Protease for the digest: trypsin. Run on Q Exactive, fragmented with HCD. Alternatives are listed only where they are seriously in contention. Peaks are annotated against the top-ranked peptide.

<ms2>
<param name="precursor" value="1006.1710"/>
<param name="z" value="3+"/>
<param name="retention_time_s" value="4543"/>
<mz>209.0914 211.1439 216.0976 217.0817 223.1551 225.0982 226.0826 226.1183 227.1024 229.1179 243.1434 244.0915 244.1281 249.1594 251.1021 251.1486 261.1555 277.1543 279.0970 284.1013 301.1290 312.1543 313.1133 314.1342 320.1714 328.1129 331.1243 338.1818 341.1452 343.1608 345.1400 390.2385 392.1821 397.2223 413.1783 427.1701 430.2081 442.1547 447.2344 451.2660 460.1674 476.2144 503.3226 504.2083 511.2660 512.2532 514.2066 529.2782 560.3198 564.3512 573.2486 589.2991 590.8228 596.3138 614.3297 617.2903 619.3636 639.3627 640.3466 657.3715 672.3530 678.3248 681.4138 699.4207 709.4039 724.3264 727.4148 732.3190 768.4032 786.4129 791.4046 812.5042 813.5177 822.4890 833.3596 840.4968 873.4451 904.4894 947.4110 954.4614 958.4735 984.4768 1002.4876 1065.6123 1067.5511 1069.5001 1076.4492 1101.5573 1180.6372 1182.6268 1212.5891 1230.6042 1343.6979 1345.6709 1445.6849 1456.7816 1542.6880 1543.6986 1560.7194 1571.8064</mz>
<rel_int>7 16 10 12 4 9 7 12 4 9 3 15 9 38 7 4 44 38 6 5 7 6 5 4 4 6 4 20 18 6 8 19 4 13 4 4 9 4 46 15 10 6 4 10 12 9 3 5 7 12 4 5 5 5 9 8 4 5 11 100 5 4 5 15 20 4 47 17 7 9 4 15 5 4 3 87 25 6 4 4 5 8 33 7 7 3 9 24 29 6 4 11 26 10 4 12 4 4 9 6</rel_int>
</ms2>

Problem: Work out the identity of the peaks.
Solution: 261.1555 y2 | 447.2344 y3 | 560.3198 y4 | 657.3715 y5 | 786.4129 y6 | 873.4451 y7 | 1002.4876 y8 | 1101.5573 y9 | 1230.6042 y10 | 1445.6849 y12 | 1560.7194 y13 | 277.1543 b2 | 390.2385 b3 | 503.3226 b4 | 727.4148 b6 | 840.4968 b7 | 1065.6123 b10 | 1180.6372 b11 | 590.8228 b11²⁺ | 1343.6979 b12 | 672.3530 b12²⁺ | 1456.7816 b13 | 1571.8064 b14 | 958.4735 b17²⁺ | 243.1434 y2-H2O | 244.1281 y2-NH3 | 430.2081 y3-NH3 | 640.3466 y5-NH3 | 768.4032 y6-H2O | 984.4768 y8-H2O | 1212.5891 y10-H2O | 1543.6986 y13-NH3 | 709.4039 b6-H2O | 822.4890 b7-H2O | 249.1594 a2 | 699.4207 a6 | 812.5042 a7 | 209.0914 int(EP-H2O) | 211.1439 int(IP) | 216.0976 int(TN) | 217.0817 int(DT) | 223.1551 int(HI-CO) | 225.0982 int(SH) | 226.0826 int(NE-H2O) | 226.1183 int(PGA) | 227.1024 int(EP) | 229.1179 int(ID) | 244.0915 int(NE) | 251.1021 int(DY-CO) | 251.1486 int(HI) | 279.0970 int(DY) | 301.1290 int(WN) | 313.1133 int(DTN-H2O) | 314.1342 int(SEP) | 320.1714 int(ISH-H2O) | 331.1243 int(DTN) | 338.1818 int(ISH) | 341.1452 int(PGAD) | 343.1608 int(NEV) | 345.1400 int(TNE) | 392.1821 int(DYI) | 397.2223 int(PLW) | 451.2660 int(LISH) | 460.1674 int(DTNE) | 504.2083 int(PGADY) | 511.2660 int(PLWN) | 617.2903 int(PGADYI)

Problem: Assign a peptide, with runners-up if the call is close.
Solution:
  LYLISHIPGADYIDTNEVESEPLWNK	0.99

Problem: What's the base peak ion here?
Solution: The annotation at m/z 657.3715 is y5, which stands for the last 5 residues (PLWNK), charge 1+.

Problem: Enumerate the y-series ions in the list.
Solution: y2, y3, y4, y5, y6, y7, y8, y9, y10, y12 and y13.